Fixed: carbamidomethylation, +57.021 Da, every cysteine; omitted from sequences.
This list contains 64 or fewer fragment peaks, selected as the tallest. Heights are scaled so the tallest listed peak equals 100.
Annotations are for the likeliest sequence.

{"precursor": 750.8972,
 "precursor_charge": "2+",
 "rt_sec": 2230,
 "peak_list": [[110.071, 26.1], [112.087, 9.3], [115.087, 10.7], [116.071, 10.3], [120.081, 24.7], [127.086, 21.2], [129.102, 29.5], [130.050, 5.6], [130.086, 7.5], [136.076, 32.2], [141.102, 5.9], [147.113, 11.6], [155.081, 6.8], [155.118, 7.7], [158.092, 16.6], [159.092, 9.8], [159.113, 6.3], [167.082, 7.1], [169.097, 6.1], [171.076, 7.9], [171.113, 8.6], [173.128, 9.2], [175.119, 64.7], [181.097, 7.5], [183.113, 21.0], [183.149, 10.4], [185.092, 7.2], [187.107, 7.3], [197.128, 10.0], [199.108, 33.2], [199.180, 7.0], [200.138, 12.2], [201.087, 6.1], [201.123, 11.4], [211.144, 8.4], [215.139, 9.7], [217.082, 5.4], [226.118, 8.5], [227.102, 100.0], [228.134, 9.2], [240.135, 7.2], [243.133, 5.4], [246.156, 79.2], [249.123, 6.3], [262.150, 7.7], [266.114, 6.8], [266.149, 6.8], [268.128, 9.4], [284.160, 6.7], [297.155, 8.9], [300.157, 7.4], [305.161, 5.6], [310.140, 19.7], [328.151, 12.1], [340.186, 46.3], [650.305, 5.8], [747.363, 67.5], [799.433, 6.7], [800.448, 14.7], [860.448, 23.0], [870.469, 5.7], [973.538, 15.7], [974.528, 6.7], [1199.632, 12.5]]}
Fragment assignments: 175.12 is y1; 246.16 is y2; 650.31 is y6; 747.36 is y7; 860.45 is y8; 973.54 is y9; 1199.63 is y11; 201.12 is b2; 158.09 is y1-NH3; 183.11 is b2-H2O; 284.16 is b3-H2O; 173.13 is a2; 310.14 is int(TPE-H2O); 328.15 is int(TPE); 340.19 is int(PEI); 112.09 is imm(R-NH3)
Sequence: LSTPEILPSTTDAR (high)
Mods: none
Theoretical neutral mass: 1499.7831 Da
Precursor error: -2.2 ppm
Matched intensity: 41%
Backbone bonds with an ion: 8 of 13
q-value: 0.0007
Measured neutral mass: 1499.780 Da
Order not fixed by the main ion series: L1-S2, P4-E5, S9-D12

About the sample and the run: The peptides result from digestion with trypsin. Fragmentation was done with HCD.